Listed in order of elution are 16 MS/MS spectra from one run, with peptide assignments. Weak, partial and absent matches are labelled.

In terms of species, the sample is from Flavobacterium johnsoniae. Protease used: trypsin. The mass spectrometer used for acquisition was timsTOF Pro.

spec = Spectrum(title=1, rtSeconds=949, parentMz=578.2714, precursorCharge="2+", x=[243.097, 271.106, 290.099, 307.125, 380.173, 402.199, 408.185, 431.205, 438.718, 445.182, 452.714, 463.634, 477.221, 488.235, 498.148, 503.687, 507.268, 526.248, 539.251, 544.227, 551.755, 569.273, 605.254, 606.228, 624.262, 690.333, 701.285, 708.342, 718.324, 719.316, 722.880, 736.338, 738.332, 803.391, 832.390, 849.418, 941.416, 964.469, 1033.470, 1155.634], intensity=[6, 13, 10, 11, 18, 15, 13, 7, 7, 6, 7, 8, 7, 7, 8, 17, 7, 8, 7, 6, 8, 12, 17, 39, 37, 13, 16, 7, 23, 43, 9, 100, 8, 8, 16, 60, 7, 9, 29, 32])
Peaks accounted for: 290.099 is y3-NH3, 307.125 is y3, 380.173 is b3, 402.199 is y4-H2O, 569.273 is precursor-H2O++, 605.254 is b5-H2O, 606.228 is b5-NH3, 708.342 is a6, 718.324 is b6-H2O, 719.316 is b6-NH3, 736.338 is b6, 832.390 is b7-NH3, 849.418 is b7, 1033.470 is b9-NH3
Assignment: QHNQDLINSS
Certainty: tentative, 60%
Observed mass: 1154.528 Da

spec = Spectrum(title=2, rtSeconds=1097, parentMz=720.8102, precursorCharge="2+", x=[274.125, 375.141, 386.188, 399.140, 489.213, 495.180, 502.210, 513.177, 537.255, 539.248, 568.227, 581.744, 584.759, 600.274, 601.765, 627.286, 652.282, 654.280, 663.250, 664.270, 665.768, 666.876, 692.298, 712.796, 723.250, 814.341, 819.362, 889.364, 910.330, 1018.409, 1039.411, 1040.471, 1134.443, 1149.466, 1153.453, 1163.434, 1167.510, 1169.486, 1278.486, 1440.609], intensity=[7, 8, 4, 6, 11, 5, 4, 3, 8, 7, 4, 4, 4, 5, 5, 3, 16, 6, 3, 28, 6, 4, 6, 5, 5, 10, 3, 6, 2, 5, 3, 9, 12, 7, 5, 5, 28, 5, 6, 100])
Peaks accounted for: 274.125 is b2, 489.213 is b5, 537.255 is y4, 652.282 is y5, 664.270 is y11++, 1149.466 is y10-H2O, 1167.510 is y10, 1440.609 is precursor
Assignment: IC[Carbamidomethyl]GASHYN[Deamidated]MQMK
Certainty: tentative, 60%
Observed mass: 1439.606 Da

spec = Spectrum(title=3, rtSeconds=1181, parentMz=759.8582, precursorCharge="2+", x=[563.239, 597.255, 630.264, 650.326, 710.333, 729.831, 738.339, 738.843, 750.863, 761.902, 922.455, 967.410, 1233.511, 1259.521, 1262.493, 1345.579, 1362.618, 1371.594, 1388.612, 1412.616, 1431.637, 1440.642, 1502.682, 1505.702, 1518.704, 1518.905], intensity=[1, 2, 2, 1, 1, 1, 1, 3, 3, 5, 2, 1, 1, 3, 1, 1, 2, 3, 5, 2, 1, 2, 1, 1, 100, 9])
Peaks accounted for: 597.255 is b6, 710.333 is y13++, 750.863 is precursor-H2O++, 922.455 is y8, 967.410 is b10, 1259.521 is b12, 1345.579 is y12-NH3, 1362.618 is y12, 1518.704 is precursor
Assignment: VGTTTDAQGNYEIK plus a sodium ion in place of a proton (+21.982 Da), site not determined
Certainty: tentative, 40%
Observed mass: 1517.702 Da

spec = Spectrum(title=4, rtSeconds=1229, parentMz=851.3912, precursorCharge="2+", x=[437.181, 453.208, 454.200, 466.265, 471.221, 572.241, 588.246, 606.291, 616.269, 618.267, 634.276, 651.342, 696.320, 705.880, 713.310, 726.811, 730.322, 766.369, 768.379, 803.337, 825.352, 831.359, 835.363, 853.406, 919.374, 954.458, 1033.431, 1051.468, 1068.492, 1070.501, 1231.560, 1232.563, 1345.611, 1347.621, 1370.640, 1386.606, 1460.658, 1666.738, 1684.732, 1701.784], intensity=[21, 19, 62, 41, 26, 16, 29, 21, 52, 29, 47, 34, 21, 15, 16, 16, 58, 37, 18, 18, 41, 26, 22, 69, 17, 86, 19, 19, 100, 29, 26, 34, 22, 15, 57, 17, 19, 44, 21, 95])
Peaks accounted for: 453.208 is b4-H2O, 454.200 is b4-NH3, 466.265 is y4, 471.221 is b4, 606.291 is a5, 616.269 is b5-H2O, 634.276 is b5, 651.342 is y6, 730.322 is y13++, 766.369 is y7, 831.359 is b7-H2O, 853.406 is y8, 919.374 is b8-NH3, 954.458 is y9, 1033.431 is b9-H2O, 1051.468 is y10-NH3, 1068.492 is y10, 1231.560 is y11, 1232.563 is y11 M+1, 1345.611 is y12
Assignment: EINNYNTSN[Deamidated]GQYGVK
Certainty: firm, 98%
PTMs: deamidation on N9 | Calculated monoisotopic mass: 1700.7642 Da | Organism: Flavobacterium johnsoniae | Observed mass: 1700.768 Da

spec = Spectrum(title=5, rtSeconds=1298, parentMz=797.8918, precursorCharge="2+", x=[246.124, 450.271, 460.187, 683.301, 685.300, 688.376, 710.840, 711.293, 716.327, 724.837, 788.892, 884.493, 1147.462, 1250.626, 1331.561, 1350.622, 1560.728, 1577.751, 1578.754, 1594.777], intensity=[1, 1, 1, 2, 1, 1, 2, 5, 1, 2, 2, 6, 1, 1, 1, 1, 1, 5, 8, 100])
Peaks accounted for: 246.124 is a2, 450.271 is y4, 460.187 is b4, 688.376 is y6, 711.293 is b6, 716.327 is b13-NH3++, 724.837 is b13++, 788.892 is precursor-H2O++, 884.493 is y8, 1250.626 is y11, 1594.777 is precursor
Assignment: C[Carbamidomethyl]LADNHPVTHFGVK
Certainty: good, 90%
PTMs: carbamidomethylation on C1 | Calculated monoisotopic mass: 1593.7722 Da | Observed mass: 1593.769 Da

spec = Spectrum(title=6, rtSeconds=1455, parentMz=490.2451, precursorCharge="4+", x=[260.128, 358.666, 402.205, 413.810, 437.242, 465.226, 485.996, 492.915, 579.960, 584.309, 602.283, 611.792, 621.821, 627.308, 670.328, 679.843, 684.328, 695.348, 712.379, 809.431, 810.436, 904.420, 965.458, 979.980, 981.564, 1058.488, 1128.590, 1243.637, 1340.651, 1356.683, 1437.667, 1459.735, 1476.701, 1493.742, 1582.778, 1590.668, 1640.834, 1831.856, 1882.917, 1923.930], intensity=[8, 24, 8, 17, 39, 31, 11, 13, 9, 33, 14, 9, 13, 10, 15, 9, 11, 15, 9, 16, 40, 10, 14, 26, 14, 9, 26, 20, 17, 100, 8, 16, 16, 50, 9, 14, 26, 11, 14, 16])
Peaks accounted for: 358.666 is b6++, 465.226 is b4, 485.996 is precursor-NH3++++, 579.960 is y13+++, 584.309 is y4, 602.283 is b5, 621.821 is y9++, 670.328 is y10-NH3++, 695.348 is y5-NH3, 712.379 is y5, 809.431 is y6, 1128.590 is y8, 1356.683 is y10, 1476.701 is y11-NH3, 1493.742 is y11, 1640.834 is y12
Assignment: HT[Dehydrated]PFHNNYRPQFYVR
Certainty: good, 85%
PTMs: dehydration on T2 | Calculated monoisotopic mass: 1956.9496 Da | Organism: Flavobacterium johnsoniae | Observed mass: 1956.951 Da

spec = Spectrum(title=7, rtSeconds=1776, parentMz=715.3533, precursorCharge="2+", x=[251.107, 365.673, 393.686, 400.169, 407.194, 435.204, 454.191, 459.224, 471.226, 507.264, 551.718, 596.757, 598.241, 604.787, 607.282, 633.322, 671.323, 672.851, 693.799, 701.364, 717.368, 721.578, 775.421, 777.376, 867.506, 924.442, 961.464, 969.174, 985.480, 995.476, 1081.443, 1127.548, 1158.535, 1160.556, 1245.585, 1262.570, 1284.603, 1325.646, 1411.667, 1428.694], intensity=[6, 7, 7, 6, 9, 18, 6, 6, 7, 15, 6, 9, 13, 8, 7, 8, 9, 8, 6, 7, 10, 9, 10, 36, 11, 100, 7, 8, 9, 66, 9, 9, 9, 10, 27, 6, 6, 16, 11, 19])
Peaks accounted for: 671.323 is y12-NH3++, 777.376 is y7, 924.442 is y8, 995.476 is y9, 1158.535 is y10, 1245.585 is y11
Assignment: ALSYAFNDNTSVK
Certainty: good, 90%
PTMs: none | Calculated monoisotopic mass: 1428.6885 Da | Observed mass: 1428.692 Da

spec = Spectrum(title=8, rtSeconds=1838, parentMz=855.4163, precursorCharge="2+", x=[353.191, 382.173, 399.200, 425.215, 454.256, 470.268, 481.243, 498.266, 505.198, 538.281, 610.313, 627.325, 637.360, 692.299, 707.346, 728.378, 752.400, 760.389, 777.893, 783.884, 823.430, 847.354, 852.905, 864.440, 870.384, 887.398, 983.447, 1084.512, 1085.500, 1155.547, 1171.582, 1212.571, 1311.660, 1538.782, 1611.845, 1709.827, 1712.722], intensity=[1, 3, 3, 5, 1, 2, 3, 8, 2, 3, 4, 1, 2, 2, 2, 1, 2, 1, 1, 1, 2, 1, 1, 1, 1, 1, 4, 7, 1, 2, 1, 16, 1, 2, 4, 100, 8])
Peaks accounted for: 382.173 is b5-NH3, 399.200 is b5, 425.215 is y3, 481.243 is b6-NH3, 498.266 is b6, 637.360 is y5, 752.400 is y6, 823.430 is y7, 870.384 is b10-NH3, 887.398 is b10, 983.447 is y8, 1084.512 is y9, 1155.547 is y10, 1212.571 is y11, 1311.660 is y12, 1709.827 is precursor
Assignment: VGAGNVGATC[Carbamidomethyl]ADVISYR
Certainty: firm, 99%
PTMs: carbamidomethylation on C10 | Calculated monoisotopic mass: 1708.8203 Da | Organism: Flavobacterium johnsoniae | Observed mass: 1708.818 Da

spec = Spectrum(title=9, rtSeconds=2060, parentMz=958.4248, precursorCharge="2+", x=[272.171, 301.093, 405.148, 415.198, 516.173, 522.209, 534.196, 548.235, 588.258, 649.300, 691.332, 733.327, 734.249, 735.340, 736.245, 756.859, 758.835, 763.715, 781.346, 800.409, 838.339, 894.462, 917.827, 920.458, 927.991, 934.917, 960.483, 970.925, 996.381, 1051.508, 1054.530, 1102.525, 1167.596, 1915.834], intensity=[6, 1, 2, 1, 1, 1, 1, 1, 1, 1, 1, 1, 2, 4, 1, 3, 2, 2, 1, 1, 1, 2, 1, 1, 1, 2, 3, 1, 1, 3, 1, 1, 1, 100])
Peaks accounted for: 272.171 is y2, 734.249 is b7-H2O, 735.340 is y6, 920.458 is y7, 996.381 is b9, 1915.834 is precursor
Assignment: MSADMESIMK[Carbamidomethyl]GYQDPR
Certainty: tentative, 40%
Observed mass: 1914.835 Da

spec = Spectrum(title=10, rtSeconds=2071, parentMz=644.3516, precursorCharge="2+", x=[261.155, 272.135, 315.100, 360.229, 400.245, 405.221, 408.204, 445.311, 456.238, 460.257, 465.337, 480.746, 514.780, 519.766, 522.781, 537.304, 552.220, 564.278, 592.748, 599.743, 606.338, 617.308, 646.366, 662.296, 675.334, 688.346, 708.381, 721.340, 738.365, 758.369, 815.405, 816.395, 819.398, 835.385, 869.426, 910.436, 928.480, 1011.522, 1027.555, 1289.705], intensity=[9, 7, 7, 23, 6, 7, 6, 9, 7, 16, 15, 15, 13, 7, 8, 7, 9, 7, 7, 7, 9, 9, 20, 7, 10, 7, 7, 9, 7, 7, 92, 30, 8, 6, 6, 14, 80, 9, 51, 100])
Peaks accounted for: 261.155 is b2, 360.229 is b3, 408.204 is y8++, 456.238 is y9-NH3++, 460.257 is y4, 675.334 is y6, 758.369 is y7, 815.405 is y8, 928.480 is y9, 1027.555 is y10
Assignment: FLVIGT[Dehydrated]NTPSTR
Certainty: fair, 80%
Not ruled out: FLVIGTNT[Dehydrated]PSTR (speculative, 10%)
Observed mass: 1286.689 Da

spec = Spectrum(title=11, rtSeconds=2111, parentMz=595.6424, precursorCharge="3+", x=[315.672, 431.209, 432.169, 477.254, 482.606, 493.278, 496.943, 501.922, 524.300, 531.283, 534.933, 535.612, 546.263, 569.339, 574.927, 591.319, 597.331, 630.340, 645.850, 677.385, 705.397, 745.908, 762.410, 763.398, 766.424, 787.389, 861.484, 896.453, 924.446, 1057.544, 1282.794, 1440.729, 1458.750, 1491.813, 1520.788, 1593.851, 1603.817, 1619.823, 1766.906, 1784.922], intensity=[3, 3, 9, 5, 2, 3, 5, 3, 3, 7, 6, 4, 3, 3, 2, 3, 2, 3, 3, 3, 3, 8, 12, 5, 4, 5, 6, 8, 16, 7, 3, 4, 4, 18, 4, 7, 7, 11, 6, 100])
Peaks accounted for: 432.169 is b3, 493.278 is int(HLLE), 677.385 is y12++, 705.397 is y6, 745.908 is y13++, 762.410 is y7, 787.389 is b6, 861.484 is y8, 896.453 is a7, 924.446 is b7, 1520.788 is b13, 1619.823 is b14, 1784.922 is precursor
Assignment: MYHLLEHVGTKPNVF
Certainty: firm, 99%
PTMs: none | Calculated monoisotopic mass: 1783.9080 Da | Observed mass: 1783.905 Da

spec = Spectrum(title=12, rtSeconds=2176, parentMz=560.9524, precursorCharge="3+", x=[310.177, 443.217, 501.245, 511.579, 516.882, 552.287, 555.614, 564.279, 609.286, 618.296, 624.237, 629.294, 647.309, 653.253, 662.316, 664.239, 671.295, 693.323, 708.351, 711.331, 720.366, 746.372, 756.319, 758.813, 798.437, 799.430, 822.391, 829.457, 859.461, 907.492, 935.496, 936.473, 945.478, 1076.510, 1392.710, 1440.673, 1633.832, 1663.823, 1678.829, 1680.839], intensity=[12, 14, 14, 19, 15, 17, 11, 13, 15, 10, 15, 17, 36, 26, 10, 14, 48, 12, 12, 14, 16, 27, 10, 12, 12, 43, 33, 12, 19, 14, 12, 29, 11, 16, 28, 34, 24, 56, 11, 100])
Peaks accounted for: 310.177 is y2, 552.287 is b10-H2O++, 609.286 is b5, 629.294 is y5-H2O, 647.309 is y5, 708.351 is b6, 711.331 is y12-H2O++, 746.372 is y6, 822.391 is b7, 859.461 is y7, 907.492 is a8, 935.496 is b8, 1680.839 is precursor
Assignment: LKVDEVNLVSSYYK with an aluminium ion in place of three protons (+23.958 Da) (unlocalised)
Certainty: tentative, 40%
Observed mass: 1679.835 Da

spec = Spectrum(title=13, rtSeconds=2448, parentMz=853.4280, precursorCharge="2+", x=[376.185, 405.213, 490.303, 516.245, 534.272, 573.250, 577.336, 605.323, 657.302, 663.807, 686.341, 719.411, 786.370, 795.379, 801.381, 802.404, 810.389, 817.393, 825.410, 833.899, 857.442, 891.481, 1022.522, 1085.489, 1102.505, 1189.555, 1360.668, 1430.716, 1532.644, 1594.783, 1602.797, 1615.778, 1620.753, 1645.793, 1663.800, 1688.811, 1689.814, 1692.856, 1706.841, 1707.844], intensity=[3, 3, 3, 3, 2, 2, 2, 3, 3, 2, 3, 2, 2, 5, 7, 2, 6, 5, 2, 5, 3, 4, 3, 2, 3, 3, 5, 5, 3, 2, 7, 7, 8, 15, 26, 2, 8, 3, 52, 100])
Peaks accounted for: 405.213 is b4, 577.336 is a6, 605.323 is b6
Assignment: LYAGLSPVTFTSADNK with a sodium ion in place of a proton (+21.982 Da) (unlocalised)
Certainty: speculative, 25%
Observed mass: 1704.841 Da

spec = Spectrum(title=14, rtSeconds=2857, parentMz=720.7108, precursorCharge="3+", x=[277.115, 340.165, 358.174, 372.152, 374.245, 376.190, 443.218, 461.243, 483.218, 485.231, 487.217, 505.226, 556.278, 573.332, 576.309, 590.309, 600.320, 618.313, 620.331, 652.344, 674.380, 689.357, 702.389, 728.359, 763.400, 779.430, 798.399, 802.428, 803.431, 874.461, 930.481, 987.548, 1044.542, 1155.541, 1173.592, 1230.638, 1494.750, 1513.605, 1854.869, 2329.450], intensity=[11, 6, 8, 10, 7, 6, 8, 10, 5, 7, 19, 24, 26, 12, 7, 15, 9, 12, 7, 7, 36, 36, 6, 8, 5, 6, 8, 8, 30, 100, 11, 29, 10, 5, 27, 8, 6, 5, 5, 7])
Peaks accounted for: 358.174 is b3-H2O, 372.152 is int(QNE), 374.245 is y3, 376.190 is b3, 461.243 is int(FEIA), 487.217 is b4-H2O, 505.226 is b4, 573.332 is y5, 618.313 is b5, 674.380 is y6, 689.357 is b6, 763.400 is y14-NH3++, 802.428 is b7, 803.431 is y7, 874.461 is y8, 930.481 is b8, 987.548 is y9, 1044.542 is b9, 1173.592 is b10, 1230.638 is y11
Assignment: EVFEIALQNEIAETQAINK
Certainty: fair, 75%
Observed mass: 2159.111 Da

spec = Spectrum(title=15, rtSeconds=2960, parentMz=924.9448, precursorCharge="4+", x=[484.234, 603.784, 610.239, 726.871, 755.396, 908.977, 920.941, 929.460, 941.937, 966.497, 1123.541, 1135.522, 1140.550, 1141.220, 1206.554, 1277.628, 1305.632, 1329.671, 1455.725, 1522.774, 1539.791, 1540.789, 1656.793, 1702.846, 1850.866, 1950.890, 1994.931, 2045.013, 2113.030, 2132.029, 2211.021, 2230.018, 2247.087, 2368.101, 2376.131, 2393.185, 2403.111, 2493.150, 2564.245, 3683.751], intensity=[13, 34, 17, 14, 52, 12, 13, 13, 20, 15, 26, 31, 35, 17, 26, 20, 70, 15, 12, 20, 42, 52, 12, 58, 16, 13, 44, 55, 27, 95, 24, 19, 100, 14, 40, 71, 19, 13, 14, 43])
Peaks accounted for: -
Assignment: no peptide assigned
Observed mass: 3695.750 Da

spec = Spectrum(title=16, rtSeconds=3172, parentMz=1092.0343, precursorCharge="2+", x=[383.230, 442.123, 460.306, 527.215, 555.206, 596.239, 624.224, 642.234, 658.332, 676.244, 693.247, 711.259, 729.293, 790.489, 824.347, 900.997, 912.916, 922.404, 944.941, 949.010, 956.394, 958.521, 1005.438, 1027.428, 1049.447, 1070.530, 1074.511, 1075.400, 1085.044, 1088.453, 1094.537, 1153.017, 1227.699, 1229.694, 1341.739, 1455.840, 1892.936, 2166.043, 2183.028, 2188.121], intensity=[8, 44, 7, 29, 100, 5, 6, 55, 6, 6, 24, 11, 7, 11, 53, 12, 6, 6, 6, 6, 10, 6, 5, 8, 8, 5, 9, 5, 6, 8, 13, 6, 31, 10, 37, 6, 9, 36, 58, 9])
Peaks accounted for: 442.123 is b5, 460.306 is y4, 555.206 is b6, 624.224 is b7-H2O, 642.234 is b7, 711.259 is b8-H2O, 824.347 is b9-H2O, 949.010 is y18-NH3++, 956.394 is b10, 1227.699 is y11, 1341.739 is y12
Assignment: DN[Ammonia-loss]GDGISSINPNNIESLTVLK
Certainty: speculative, 35%
Observed mass: 2182.054 Da